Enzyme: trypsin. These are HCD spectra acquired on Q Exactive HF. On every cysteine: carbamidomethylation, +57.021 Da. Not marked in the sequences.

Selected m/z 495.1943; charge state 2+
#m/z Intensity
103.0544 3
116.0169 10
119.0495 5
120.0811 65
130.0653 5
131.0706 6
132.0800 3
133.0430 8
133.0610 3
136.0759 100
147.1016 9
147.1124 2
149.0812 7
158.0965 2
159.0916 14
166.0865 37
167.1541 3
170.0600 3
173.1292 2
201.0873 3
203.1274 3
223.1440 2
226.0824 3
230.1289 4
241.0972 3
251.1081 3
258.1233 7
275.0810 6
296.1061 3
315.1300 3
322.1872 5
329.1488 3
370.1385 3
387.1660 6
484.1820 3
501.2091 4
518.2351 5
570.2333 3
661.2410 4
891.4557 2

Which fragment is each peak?
| m/z | ion |
|---|---|
| 166.09 | y1 |
| 329.15 | y2 |
| 258.12 | b2 |
| 387.17 | b3 |
| 501.21 | b4 |
| 661.24 | b5 |
| 484.18 | b4-NH3 |
| 230.13 | a2 |
| 201.09 | int. AE |
| 275.08 | int. NC |
| 315.13 | int. AEN |
| 120.08 | immonium F |
| 133.04 | immonium C(cam) |
| 136.08 | immonium Y |
| 159.09 | immonium W |

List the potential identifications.
WAENCYF
Reliability: firm

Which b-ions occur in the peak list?
b2, b3, b4 and b5.